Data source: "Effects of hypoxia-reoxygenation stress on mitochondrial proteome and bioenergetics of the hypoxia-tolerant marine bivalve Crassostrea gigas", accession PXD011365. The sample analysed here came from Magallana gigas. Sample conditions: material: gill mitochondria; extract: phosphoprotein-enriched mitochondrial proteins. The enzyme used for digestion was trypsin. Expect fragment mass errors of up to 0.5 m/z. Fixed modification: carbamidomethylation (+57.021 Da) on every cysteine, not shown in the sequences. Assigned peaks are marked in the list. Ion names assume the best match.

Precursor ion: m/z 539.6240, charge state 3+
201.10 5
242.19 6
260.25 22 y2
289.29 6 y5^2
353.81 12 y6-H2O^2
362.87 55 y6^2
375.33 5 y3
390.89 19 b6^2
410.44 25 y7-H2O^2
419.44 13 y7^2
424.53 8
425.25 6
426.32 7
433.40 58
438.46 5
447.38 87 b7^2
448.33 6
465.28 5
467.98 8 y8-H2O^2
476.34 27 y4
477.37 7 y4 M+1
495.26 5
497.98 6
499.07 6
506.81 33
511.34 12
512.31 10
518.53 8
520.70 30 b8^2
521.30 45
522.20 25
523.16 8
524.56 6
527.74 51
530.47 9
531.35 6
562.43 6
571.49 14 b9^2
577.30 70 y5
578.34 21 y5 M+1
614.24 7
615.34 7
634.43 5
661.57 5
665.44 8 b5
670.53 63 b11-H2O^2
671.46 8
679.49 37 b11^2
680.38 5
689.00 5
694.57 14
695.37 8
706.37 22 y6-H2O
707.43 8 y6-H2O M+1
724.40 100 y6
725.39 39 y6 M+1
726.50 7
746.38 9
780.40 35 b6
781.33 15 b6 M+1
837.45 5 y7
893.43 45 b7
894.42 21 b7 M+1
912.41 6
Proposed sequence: IKEFFDIFTTDIK (near certain, 99%)
Modified residues: none
Calculated mass: 1615.8498 Da
Precursor error: +0.3 ppm
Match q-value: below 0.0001
Precursor neutral mass: 1615.850 Da
Order taken from the database: I1-F5, I12-K13